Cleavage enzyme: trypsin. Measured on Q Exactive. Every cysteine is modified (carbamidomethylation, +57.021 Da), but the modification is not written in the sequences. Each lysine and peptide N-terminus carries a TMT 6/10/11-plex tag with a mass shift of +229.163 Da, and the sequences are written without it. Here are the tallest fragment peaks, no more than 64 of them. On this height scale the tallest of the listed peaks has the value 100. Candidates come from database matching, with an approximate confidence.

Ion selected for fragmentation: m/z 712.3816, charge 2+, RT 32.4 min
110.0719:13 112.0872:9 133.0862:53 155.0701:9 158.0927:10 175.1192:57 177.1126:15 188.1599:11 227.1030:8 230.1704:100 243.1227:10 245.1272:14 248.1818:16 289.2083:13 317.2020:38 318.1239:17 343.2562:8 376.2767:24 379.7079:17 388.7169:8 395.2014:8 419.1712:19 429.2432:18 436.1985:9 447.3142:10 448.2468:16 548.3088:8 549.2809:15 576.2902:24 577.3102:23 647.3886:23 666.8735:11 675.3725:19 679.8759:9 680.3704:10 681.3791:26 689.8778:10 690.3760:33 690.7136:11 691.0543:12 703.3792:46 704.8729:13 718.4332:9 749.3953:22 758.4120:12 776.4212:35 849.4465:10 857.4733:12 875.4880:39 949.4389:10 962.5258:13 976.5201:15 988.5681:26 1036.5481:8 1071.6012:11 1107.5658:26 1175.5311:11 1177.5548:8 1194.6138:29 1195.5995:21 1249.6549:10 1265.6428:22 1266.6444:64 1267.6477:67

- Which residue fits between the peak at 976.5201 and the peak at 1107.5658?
  The interval measures 131.0457 and matches methionine (M), residue mass 131.0405.

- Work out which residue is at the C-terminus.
  R = arginine.

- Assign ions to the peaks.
  230.17 is cleaved tag, 175.12 is y1+, 703.38 is p-H2O++, 875.49 is b6+, 317.20 is b1+, 776.42 is b5+, 1107.57 is y9+, 988.57 is b7+, 576.29 is b3+, 749.40 is y6+, 675.37 is b4+, 419.17 is y3-NH3+, 318.12 is y2-NH3+, 448.25 is b2+, 549.28 is y4+, 976.52 is y8+, 289.21 is a1+, 857.47 is b6-H2O+, 758.41 is b5-H2O+, 1071.60 is b8-H2O+, 158.09 is y1-NH3+, 1249.65 is b9+, 436.20 is y3+, 112.09 is imm(R-NH3), 548.31 is a3+

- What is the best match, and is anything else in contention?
  SMQVTVLTCR
Certainty: confident

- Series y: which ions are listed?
  y1, y3, y4, y6, y8 and y9.